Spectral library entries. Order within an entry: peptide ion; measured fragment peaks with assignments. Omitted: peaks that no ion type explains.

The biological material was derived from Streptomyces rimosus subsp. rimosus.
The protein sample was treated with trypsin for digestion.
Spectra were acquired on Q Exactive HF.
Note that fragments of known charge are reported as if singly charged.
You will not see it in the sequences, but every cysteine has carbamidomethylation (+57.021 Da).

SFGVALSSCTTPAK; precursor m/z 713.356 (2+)
120.081|0.116 = Imm-F
129.103|0.272 = y1-H2O
147.113|0.106 = y1
207.114|0.846 = a2
228.135|0.151 = int GVA
235.108|0.515 = b2
274.120|0.052 = b3-H2O
292.130|0.972 = b3
315.204|0.626 = y3
363.206|0.246 = a4
373.187|0.078 = b4-H2O
391.199|0.110 = b4
416.253|0.131 = y4
434.241|0.069 = a5
444.225|0.117 = b5-H2O
462.235|0.119 = b5
677.330|0.103 = y6
764.363|0.317 = y7
851.395|0.773 = y8
964.478|0.532 = y9
1035.516|1.000 = y10
1191.606|0.306 = y12
Confidence: confident

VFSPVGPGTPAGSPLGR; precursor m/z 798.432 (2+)
120.081|0.113 = Imm-F
129.103|0.203 = int VG-CO
155.082|0.039 = int GP
157.098|0.044 = int VG
169.134|0.186 = int PV-CO
175.120|0.062 = y1
185.093|0.071 = int SP
197.129|0.097 = int PV
219.150|0.128 = a2
226.119|0.039 = int PAG
232.141|0.027 = y2
235.108|0.027 = int FS
247.145|0.137 = b2
254.150|0.123 = int PVG
256.129|0.029 = int PGT
313.151|0.098 = int GPGT
334.177|0.096 = b3
341.183|0.063 = int SPVG
431.230|0.030 = b4
442.280|0.103 = y4
569.311|0.033 = b6-H2O
586.329|0.103 = y6
657.367|0.047 = y7
737.403|0.026 = y8-NH3
754.422|1.000 = y8
837.462|0.027 = y9-H2O
855.471|0.100 = y9
912.491|0.088 = y10
991.534|0.058 = y11-H2O
1009.546|0.777 = y11
1048.556|0.120 = y12-H2O
1066.567|0.956 = y12
1165.636|0.157 = y13
1244.681|0.072 = y14-H2O
1262.688|0.571 = y14
1331.713|0.089 = y15-H2O
1349.721|0.261 = y15
1478.776|0.029 = y16-H2O
Confidence: confident